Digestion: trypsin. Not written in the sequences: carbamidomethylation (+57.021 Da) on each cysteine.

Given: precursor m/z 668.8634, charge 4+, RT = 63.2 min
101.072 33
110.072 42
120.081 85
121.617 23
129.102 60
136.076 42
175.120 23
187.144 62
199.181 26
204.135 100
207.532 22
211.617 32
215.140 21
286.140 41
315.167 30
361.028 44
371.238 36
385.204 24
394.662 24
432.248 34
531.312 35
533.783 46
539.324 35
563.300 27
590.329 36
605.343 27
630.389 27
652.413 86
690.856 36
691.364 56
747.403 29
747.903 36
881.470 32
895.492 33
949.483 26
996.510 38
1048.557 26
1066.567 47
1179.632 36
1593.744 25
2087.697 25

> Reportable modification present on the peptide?
No, nothing to report.

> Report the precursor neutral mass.
Taking the proton mass 1.00728 off the m/z and then multiplying by 4 gives 2671.424 Da.

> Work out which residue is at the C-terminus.
Lysine, i.e. K.

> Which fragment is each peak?
204.14,y2
652.41,b6
187.14,a2
129.10,y1-H2O
691.36,y13(2+) M+1
1066.57,b10
533.78,b10(2+)
110.07,imm. H
286.14,internal IGD
996.51,y9
690.86,y13(2+)
1179.63,b11
747.90,y14(2+) M+1
590.33,b11(2+)
371.24,b3
531.31,y5
539.32,b5
432.25,y4
895.49,b8
101.07,imm. Q
881.47,y8
315.17,y3-H2O
747.40,y14(2+)
630.39,y6
1048.56,b10-H2O
385.20,internal GDLV
215.14,b2

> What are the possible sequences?
TIRPAIQDNGLIGDLVDNHVVVEGK
Posterior probability: 99%

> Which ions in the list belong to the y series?
y2, y4, y5, y6, y8, y9, y13 and y14.

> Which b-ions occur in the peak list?
b2, b3, b5, b6, b8, b10 and b11.

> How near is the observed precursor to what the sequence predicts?
Expected m/z 668.8646; deviation -1.8 ppm.